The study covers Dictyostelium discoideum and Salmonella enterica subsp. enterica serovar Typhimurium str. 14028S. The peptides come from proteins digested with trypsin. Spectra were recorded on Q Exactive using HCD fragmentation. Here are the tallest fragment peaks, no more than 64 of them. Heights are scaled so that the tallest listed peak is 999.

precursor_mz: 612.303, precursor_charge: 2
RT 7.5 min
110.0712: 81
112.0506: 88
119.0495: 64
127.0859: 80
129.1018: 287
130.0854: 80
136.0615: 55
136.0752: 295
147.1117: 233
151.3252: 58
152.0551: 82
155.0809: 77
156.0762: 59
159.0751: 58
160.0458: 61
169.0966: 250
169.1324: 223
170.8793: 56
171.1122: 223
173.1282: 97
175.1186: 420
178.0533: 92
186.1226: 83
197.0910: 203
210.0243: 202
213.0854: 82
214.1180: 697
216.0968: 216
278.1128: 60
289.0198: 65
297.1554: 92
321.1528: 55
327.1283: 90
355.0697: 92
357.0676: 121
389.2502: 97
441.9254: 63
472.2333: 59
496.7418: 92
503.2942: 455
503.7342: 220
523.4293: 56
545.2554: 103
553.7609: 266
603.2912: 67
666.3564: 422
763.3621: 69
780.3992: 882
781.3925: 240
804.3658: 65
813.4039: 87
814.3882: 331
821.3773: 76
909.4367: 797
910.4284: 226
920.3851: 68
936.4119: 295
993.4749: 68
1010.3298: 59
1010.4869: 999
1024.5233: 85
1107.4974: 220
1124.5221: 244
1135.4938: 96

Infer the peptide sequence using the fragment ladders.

Converting the precursor at m/z 612.303 (2+) to neutral mass gives 1222.591 Da.

y series read C-terminus first; origin at water plus a proton (19.018):
y1 175.1186: +156.1008 = R
y3 389.2502: +214.1316 = a gap that may be L/I + T (this step gives no order)
y4 503.2942: +114.0440 = N
y5 666.3564: +163.0622 = Y
y6 780.3992: +114.0428 = N
y7 909.4367: +129.0375 = E
y8 1010.4869: +101.0502 = T
y9 1124.5221: +114.0352 = N
Mass difference, last y ion to MH+: 99.08 = V

With a proton (1.007) as the starting point, the b ladder from the N-terminus reads:
b2 214.1180: +213.1107 = a gap that may be G + R, or N + V (this step gives no order)
b 936.4119: +722.2939 = residues not identified by this step
Final b -> MH+ less water: 269.18 = a gap that may be L/I + R (this step gives no order)

b 936.4119 plus y 389.2502 differs from the neutral mass plus two protons by 101.06 = T
b 936.4119 plus y 175.1186 differs from the neutral mass plus two protons by 113.08 = L/I

Assigned peptide VNTENYNTLR, theoretical mass 1222.594 Da. Note that the steps do not separate L from I.

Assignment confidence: almost certain, 99%
Fragment assignments: {"y8": 1010.49, "y6": 780.40, "y7": 909.44, "b2": 214.12, "y4": 503.29, "y5": 666.36, "y1": 175.12, "immonium Y": 136.08, "b8": 936.41, "y9-H2O++": 553.76, "y9": 1124.52, "y9-NH3": 1107.50, "internal NT": 216.10, "b2-NH3": 197.09, "y3": 389.25, "b3-H2O": 297.16, "y8-H2O++": 496.74, "a2": 186.12, "internal NY": 278.11}